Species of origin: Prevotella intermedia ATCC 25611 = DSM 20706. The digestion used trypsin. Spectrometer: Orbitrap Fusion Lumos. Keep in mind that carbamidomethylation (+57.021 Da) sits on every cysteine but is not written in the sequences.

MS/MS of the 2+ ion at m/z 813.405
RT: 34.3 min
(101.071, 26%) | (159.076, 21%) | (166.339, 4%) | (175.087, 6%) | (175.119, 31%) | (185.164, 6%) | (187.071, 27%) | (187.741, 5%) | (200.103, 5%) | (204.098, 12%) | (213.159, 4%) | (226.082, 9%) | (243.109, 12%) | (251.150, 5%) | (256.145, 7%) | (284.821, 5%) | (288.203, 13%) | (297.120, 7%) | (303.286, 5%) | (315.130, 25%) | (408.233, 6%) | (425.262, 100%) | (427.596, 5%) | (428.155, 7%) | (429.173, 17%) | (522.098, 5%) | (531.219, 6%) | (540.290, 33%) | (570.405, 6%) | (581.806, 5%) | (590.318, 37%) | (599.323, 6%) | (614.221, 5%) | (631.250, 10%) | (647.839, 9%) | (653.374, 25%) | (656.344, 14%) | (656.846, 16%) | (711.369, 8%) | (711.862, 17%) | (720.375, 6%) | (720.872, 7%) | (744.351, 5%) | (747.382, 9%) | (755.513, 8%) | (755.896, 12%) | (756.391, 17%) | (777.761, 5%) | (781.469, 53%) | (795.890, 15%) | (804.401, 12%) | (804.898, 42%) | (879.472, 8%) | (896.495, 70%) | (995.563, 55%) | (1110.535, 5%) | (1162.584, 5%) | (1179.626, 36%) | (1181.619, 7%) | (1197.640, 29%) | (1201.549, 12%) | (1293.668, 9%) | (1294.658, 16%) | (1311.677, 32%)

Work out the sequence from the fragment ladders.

Neutral mass 1624.795 Da (precursor m/z 813.405, 2+).

y-ion ladder, read starting at the C-terminus, from H2O plus a proton (19.018):
y1 175.119: +156.101 = R
y2 288.203: +113.084 = L/I
y3 425.262: +137.059 = H
y4 540.290: +115.028 = D
y5 653.374: +113.084 = L/I
y6 781.469: +128.095 = K
y7 896.495: +115.026 = D
y8 995.563: +99.068 = V
y? 1197.640: +202.077 = possibly A + M, or D + S, or T + T
y? 1311.677: +114.037 = N
Whole peptide (MH+) minus the last y ion: 314.13 = possibly Q + W

b series from the N-terminal end, starting value H+ (1.007):
b? 187.071: +186.064 = possibly W, or A + D, or E + G
b? 315.130: +128.059 = Q
b? 429.173: +114.043 = N
b? 631.250: +202.077 = possibly A + M, or D + S, or T + T
b? 1201.549: +570.299 = a stretch of undetermined residues
Subtracting water and the last b ion from MH+: 406.24 = a stretch of undetermined residues

Result: <186.064>QN<202.077>VDKLDHLR, incomplete where a mass is shown. Any L could be I.

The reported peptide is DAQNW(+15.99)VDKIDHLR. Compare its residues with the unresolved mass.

DA weighs 186.064, for the gap of 186.064.
W(+15.99) weighs 202.074, for the gap of 202.077.
The whole peptide comes to 1624.796 Da, against 1624.795 measured.

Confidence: 90%
Interpreted peaks: 425.262 y(3); 896.495 y(7); 995.563 y(8); 781.469 y(6); 804.898 precursor-NH3++; 590.318 y(9)-H2O++; 1179.626 y(9)-H2O; 540.290 y(4); 1311.677 y(10); 175.119 y(1); 1197.640 y(9); 187.071 b(2); 101.071 imm(Q); 653.374 y(5); 315.130 b(3); 159.076 a(2); 429.173 b(4); 756.391 y(12)++ iso1; 711.862 y(11)-NH3++; 656.846 y(10)++ iso1; 1294.658 y(10)-NH3; 656.344 y(10)++; 288.203 y(2); 243.109 int. QN; 1201.549 b(10); 804.401 precursor-H2O++; 755.896 y(12)++; 631.250 b(5); 1293.668 y(10)-H2O; 747.382 y(12)-NH3++; 711.369 y(11)-H2O++; 879.472 y(7)-NH3; 720.872 y(11)++ iso1; 297.120 b(3)-H2O; 531.219 int. NW(+15.99)VD; 720.375 y(11)++; 408.233 y(3)-NH3; 599.323 y(9)++; 614.221 b(5)-NH3; 200.103 int. AQ; 251.150 int. HL